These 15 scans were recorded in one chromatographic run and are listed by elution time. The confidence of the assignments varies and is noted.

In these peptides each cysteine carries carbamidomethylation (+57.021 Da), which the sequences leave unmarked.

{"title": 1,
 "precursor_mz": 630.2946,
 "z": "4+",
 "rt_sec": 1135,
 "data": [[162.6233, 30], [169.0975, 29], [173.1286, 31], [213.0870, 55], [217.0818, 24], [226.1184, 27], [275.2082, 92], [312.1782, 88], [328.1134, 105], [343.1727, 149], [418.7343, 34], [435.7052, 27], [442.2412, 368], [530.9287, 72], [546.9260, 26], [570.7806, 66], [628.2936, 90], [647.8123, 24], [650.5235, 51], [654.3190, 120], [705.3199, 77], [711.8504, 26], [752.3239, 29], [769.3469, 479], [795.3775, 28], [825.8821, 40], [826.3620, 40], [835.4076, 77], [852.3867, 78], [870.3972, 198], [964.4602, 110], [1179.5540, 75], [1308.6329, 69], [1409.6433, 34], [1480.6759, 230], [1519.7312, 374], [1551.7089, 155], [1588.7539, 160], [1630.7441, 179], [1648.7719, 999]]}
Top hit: RADVPDDTPAATESQETDQTDKK (near certain)
Monoisotopic mass: 2517.1467 Da
Bonds covered: 12 of 22
Marked peaks: 275.2082 (y2 +KK), 835.4076 (y7), 964.4602 (y8 +E), 1179.5540 (y10 +SQ), 1409.6433 (y12 +TE), 705.3199 (y12++), 1480.6759 (y13 +A), 1551.7089 (y14 +A), 1648.7719 (y15 +P), 343.1727 (b3 +RAD), 442.2412 (b4 +V), 654.3190 (b6 +PD), 769.3469 (b7 +D), 870.3972 (b8 +T), 435.7052 (b8++), 1630.7441 (y15-H2O), 752.3239 (b7-NH3), 852.3867 (b8-H2O), 169.0975 (internal PA), 213.0870 (internal PD), 217.0818 (internal DT), 328.1134 (internal PDD)

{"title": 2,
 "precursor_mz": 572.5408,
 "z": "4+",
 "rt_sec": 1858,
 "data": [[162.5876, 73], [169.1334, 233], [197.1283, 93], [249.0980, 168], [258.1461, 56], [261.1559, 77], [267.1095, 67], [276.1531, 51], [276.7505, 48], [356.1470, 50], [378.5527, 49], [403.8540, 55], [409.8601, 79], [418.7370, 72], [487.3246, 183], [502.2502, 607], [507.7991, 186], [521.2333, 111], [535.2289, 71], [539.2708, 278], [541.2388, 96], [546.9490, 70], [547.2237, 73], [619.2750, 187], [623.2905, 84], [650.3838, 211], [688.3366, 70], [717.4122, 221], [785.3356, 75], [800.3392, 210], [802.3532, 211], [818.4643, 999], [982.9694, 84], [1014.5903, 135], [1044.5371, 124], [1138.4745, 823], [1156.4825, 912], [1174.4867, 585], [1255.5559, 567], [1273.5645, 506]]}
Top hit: EHSNPNRDHSVPVTTELLNK (very likely)
Monoisotopic mass: 2286.1353 Da
Bonds covered: 7 of 19
From protein: Cytoplasmic dynein 1 heavy chain 1 (LOC113098458, A0A6P6PDZ4)
Protein positions: 1984-2003
Marked peaks: 261.1559 (y2 +NK), 487.3246 (y4 +LL), 717.4122 (y6 +TE), 818.4643 (y7 +T), 1014.5903 (y9 +PV), 507.7991 (y9++), 267.1095 (b2 +EH), 1174.4867 (b10), 1273.5645 (b11 +V), 249.0980 (b2-H2O), 547.2237 (b5-H2O), 535.2289 (b9-H2O++), 1156.4825 (b10-H2O), 1255.5559 (b11-H2O), 169.1334 (internal VP-CO), 197.1283 (internal VP)

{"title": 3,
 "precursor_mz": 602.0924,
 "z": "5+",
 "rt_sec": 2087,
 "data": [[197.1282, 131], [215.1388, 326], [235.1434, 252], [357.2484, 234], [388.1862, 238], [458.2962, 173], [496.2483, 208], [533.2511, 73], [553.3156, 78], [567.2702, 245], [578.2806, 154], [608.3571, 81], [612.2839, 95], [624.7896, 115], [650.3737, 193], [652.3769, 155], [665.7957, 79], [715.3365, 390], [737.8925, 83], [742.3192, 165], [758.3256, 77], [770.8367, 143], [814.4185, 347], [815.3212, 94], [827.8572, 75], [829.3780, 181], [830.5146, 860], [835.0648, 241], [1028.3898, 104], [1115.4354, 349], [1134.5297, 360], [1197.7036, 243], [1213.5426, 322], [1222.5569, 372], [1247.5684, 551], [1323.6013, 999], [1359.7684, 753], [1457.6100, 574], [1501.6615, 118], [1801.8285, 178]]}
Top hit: ELYVSDKHGSDEDGDGSEQKPFKTPLK (toss-up)
Marked peaks: 357.2484 (y3 +PLK), 458.2962 (y4 +T), 830.5146 (y7 +PFK), 608.3571 (y10++ +EQK), 1359.7684 (y12 +GS), 737.8925 (y13++ +D), 1197.7036 (y10-H2O), 388.1862 (b3-H2O), 1213.5426 (b11-H2O), 1457.6100 (b13-H2O), 758.3256 (b14-NH3++), 215.1388 (a2)

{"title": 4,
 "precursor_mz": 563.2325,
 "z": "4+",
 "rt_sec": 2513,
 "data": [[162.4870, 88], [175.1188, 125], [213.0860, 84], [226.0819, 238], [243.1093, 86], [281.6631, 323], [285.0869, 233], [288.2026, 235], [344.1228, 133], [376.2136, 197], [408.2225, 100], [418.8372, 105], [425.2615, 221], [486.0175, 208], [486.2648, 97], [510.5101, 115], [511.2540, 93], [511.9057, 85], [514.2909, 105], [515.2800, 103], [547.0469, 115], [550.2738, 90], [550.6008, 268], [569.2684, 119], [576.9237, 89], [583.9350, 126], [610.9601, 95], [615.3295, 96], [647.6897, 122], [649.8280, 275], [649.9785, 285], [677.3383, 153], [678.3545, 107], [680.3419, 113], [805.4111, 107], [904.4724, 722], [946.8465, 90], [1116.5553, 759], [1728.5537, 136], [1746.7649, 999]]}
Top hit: NQYGS[Phospho]SHS[Phospho]LPDVQDHHIR (toss-up); NQYGSS[Phospho]HS[Phospho]LPDVQDHHIR (long shot); NQY[Phospho]GSSHS[Phospho]LPDVQDHHIR (long shot); NQYGS[Phospho]S[Phospho]HSLPDVQDHHIR (long shot)
From protein: LOW QUALITY PROTEIN: protein bassoon (bsnb, A0A6P6QFA5)
Protein positions: 3322-3339
Marked peaks (best match): 175.1188 (y1 +R), 288.2026 (y2 +I), 425.2615 (y3 +H), 281.6631 (y4++ +H), 677.3383 (y5 +D), 805.4111 (y6 +Q), 904.4724 (y7 +V), 1116.5553 (y9 +PD), 615.3295 (y10++ +L), 511.9057 (y12+++ +HS[Phospho]), 243.1093 (b2 +NQ), 550.2738 (y9-NH3++), 649.8280 (y11-H3PO4++), 1746.7649 (y15-H3PO4), 226.0819 (b2-NH3), 213.0860 (internal PD)

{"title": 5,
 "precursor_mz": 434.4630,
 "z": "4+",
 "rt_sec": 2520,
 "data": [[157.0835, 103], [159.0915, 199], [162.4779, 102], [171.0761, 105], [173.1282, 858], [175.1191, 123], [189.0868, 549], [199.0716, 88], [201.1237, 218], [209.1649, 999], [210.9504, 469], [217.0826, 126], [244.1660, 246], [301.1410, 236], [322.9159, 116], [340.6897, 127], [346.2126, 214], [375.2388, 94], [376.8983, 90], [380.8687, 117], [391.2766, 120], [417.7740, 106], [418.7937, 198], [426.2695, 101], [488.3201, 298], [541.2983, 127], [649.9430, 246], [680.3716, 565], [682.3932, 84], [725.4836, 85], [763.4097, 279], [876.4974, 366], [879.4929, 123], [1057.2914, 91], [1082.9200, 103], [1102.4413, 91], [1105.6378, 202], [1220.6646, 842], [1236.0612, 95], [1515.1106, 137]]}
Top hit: DTSLDTKLT[Phospho]PEAHVK (likely)
Marked peaks: 680.3716 (y6), 340.6897 (y6++), 217.0826 (b2 +DT), 763.4097 (y7-H3PO4), 876.4974 (y8-H3PO4), 1105.6378 (y10-H3PO4), 1220.6646 (y11-H3PO4), 199.0716 (b2-H2O), 189.0868 (a2)

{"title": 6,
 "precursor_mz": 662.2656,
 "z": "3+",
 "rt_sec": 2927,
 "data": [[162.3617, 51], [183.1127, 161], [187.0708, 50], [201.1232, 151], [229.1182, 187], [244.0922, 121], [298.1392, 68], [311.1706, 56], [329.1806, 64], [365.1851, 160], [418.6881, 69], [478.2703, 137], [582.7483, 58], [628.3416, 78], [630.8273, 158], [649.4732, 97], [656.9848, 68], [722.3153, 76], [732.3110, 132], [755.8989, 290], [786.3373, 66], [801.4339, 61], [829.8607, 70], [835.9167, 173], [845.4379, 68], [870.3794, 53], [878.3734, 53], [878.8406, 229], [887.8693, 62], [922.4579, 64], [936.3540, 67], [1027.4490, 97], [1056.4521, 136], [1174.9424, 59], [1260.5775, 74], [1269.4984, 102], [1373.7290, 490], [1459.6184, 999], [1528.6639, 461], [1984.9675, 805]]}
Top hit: LDSADVDHS[Phospho]ENEDISMK (very likely)
Monoisotopic mass: 1983.7769 Da
Bonds covered: 4 of 16
Marked peaks: 365.1851 (y3 +SMK), 478.2703 (y4 +I), 878.8406 (y15++), 936.3540 (y16++ +D), 229.1182 (b2 +LD), 786.3373 (y14-H3PO4++), 298.1392 (b3-H2O), 201.1232 (a2)

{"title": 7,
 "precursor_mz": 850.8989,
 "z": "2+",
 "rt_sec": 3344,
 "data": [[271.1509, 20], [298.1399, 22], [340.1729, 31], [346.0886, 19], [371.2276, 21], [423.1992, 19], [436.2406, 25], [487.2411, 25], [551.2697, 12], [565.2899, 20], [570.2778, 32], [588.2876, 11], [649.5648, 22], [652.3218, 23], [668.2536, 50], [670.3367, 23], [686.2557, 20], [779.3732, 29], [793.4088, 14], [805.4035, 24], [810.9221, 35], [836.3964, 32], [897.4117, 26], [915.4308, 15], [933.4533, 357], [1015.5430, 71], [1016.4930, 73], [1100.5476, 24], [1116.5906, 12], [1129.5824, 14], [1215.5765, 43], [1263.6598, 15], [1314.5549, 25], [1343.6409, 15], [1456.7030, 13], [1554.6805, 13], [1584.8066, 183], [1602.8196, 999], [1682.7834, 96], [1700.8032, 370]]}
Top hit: RNS[Phospho]FTPLSSQDQIK (very likely)
Monoisotopic mass: 1699.7931 Da
Bonds covered: 6 of 13
Marked peaks: 805.4035 (y7), 1015.5430 (y9 +PL), 1116.5906 (y10 +T), 1263.6598 (y11 +F), 271.1509 (b2 +RN), 686.2557 (b5 +S[Phospho]FT), 1554.6805 (b13), 371.2276 (y3-NH3), 340.1729 (b3-H3PO4), 487.2411 (b4-H3PO4), 588.2876 (b5-H3PO4), 668.2536 (b5-H2O), 1100.5476 (b10-H3PO4), 1215.5765 (b11-H3PO4), 1343.6409 (b12-H3PO4), 1456.7030 (b13-H3PO4), 1700.8032 (precursor)

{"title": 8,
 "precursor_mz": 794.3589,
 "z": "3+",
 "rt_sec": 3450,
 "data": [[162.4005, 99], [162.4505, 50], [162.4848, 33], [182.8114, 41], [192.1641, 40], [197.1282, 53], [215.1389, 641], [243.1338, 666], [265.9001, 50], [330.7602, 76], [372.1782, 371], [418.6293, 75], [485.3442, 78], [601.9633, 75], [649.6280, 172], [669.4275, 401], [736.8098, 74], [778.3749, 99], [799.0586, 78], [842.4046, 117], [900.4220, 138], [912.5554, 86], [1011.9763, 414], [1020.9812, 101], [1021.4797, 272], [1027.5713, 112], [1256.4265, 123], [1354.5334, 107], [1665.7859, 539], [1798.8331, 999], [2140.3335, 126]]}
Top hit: LEELDES[Phospho]DDDLDDKPSPIKK (very likely)
Monoisotopic mass: 2380.0571 Da
Bonds covered: 6 of 19
Marked peaks: 485.3442 (y4), 669.4275 (y6 +PS), 912.5554 (y8 +DK), 1027.5713 (y9 +D), 243.1338 (b2 +LE), 372.1782 (b3 +E), 842.4046 (y15-H3PO4++), 1798.8331 (y16-H3PO4), 1020.9812 (y18-H3PO4++), 215.1389 (a2)

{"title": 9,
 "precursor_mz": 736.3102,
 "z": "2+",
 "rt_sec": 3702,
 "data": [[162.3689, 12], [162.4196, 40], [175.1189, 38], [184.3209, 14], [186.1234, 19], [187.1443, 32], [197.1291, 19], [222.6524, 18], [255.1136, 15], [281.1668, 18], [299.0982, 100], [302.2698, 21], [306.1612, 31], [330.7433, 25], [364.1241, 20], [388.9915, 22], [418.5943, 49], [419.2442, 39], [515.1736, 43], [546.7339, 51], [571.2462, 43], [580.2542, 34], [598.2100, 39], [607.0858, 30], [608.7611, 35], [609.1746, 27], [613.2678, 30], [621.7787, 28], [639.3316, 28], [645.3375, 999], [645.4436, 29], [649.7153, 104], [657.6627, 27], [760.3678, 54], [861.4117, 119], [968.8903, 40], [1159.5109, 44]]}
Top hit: LTS[Phospho]DNTDPEIMR (very likely)
Monoisotopic mass: 1470.6062 Da
Bonds covered: 6 of 11
From protein: Microtubule-associated protein (LOC113108378, A0A6P6Q501)
Protein positions: 644-655
Marked peaks: 175.1189 (y1 +R), 306.1612 (y2 +M), 419.2442 (y3 +I), 645.3375 (y5 +PE), 760.3678 (y6 +D), 861.4117 (y7 +T), 1159.5109 (y10-H3PO4), 580.2542 (y10-H3PO4++), 197.1291 (b2-H2O), 364.1241 (b3-H2O), 187.1443 (a2)

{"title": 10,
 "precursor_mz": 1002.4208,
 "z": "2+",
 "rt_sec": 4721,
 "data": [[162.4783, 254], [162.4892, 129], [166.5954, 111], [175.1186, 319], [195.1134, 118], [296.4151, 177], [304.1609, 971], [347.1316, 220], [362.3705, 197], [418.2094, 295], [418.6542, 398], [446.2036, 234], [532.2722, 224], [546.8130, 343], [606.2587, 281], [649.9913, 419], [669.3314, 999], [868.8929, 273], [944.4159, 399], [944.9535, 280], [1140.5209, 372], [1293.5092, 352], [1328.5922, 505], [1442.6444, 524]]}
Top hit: [Gln->pyro-Glu]-QSS[Phospho]PVNSTENDIHIDER (toss-up); [Gln->pyro-Glu]-QS[Phospho]SPVNSTENDIHIDER (long shot)
From protein: Eukaryotic translation initiation factor 4E type 3 (eif4e3, A0A6P6J4Y0)
Protein positions: 16-32
Marked peaks (best match): 175.1186 (y1 +R), 304.1609 (y2 +E), 532.2722 (y4 +ID), 669.3314 (y5 +H), 1140.5209 (y9), 1328.5922 (y11 +ST), 1442.6444 (y12 +N)

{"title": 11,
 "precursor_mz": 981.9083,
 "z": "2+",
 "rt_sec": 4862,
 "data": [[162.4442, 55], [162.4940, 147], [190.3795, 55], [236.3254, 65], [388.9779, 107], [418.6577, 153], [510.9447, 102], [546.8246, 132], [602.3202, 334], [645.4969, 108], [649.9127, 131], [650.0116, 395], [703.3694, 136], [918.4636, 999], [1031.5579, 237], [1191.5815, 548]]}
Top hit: SDSDS[Phospho]SLCISQTGEQLR (long shot); S[Phospho]DSDSSLCISQTGEQLR (long shot); SDS[Phospho]DSSLCISQTGEQLR (long shot); SDSDSS[Phospho]LCISQTGEQLR (long shot)
Marked peaks (best match): 602.3202 (y5), 703.3694 (y6 +T), 918.4636 (y8 +SQ), 1031.5579 (y9 +I), 1191.5815 (y10 +C)

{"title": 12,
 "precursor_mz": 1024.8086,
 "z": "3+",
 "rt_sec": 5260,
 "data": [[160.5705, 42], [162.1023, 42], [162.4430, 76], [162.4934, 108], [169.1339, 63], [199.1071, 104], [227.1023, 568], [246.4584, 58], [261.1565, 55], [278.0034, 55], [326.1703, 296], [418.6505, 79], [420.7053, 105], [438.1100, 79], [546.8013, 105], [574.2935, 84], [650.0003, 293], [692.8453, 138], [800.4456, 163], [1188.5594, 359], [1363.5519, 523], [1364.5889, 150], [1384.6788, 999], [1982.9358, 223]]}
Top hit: DGASDNETKSDSGVPEVPVSADDTPEVLNK (toss-up)
Marked peaks: 261.1565 (y2 +NK), 800.4456 (y7), 1188.5594 (y11), 1384.6788 (y13 +PV), 692.8453 (y13++), 1363.5519 (b14), 199.1071 (internal TP), 227.1023 (internal PE), 326.1703 (internal VPE)

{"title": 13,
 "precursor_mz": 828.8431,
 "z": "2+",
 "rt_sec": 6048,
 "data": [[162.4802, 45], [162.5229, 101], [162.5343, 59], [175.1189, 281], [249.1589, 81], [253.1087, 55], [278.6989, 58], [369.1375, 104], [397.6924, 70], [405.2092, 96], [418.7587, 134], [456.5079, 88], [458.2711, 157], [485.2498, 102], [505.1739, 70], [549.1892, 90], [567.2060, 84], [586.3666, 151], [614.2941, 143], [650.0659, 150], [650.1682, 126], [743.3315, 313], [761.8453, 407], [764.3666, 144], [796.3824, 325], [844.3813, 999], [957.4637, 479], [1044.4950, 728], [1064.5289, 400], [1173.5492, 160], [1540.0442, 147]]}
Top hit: QS[Phospho]STESITEEFYR (toss-up); QSS[Phospho]TESITEEFYR (toss-up); QSST[Phospho]ESITEEFYR (long shot)
Marked peaks (best match): 175.1189 (y1 +R), 485.2498 (y3 +FY), 614.2941 (y4 +E), 743.3315 (y5 +E), 844.3813 (y6 +T), 957.4637 (y7 +I), 1044.4950 (y8 +S), 1173.5492 (y9 +E)

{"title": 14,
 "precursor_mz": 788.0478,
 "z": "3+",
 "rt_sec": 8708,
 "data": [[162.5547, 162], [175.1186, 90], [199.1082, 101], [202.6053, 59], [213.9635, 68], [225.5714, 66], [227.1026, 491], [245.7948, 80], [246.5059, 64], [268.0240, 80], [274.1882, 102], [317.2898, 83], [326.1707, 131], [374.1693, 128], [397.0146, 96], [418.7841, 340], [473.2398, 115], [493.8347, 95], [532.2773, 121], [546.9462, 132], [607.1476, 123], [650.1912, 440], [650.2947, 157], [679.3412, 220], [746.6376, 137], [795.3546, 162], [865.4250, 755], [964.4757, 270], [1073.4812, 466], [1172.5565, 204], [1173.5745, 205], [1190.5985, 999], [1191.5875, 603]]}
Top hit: NNDKEVPFEVPEVWFEEVR (very likely)
Monoisotopic mass: 2361.1277 Da
Bonds covered: 8 of 18
From protein: Leucine-rich PPR motif-containing protein, mitochondrial-like (LOC113057116, A0A6P6L650)
Protein positions: 1031-1049
Marked peaks: 175.1186 (y1 +R), 274.1882 (y2 +V), 532.2773 (y4 +EE), 679.3412 (y5 +F), 865.4250 (y6 +W), 964.4757 (y7 +V), 1190.5985 (y9 +PE), 1073.4812 (b9), 1172.5565 (b10 +V), 1173.5745 (y9-NH3), 199.1082 (internal PE-CO), 227.1026 (internal PE), 326.1707 (internal EVP), 374.1693 (internal PFE), 473.2398 (internal EVPF)

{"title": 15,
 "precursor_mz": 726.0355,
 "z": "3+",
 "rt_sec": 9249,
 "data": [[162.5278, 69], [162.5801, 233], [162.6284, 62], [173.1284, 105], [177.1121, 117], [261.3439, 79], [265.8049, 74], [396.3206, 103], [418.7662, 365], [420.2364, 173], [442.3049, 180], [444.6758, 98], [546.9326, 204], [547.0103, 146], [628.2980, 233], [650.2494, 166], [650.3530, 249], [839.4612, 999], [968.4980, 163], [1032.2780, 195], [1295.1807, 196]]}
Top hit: S[Phospho]ISIEEPQLFIPDNAPVVK (toss-up); SIS[Phospho]IEEPQLFIPDNAPVVK (long shot)
Marked peaks (best match): 173.1284 (y3++ +VVK), 442.3049 (y4 +P), 839.4612 (y8), 420.2364 (y8++)

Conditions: The analysed material came from Carassius carassius. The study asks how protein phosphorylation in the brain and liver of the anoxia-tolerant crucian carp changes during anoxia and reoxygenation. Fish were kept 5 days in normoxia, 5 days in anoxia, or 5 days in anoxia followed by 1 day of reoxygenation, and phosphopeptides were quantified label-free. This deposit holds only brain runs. Brain tissue lysed, acetone-precipitated, reduced, alkylated and trypsin-digested; phosphopeptides enriched on TiO2; nano-LC C18 50 cm, 180 min gradient; Q Exactive data-dependent top-10 HCD, label-free quantitation. Sample conditions: material: brain; extract: phosphopeptides (TiO2 enrichment). Cleaved with trypsin. Which instrument? Q Exactive.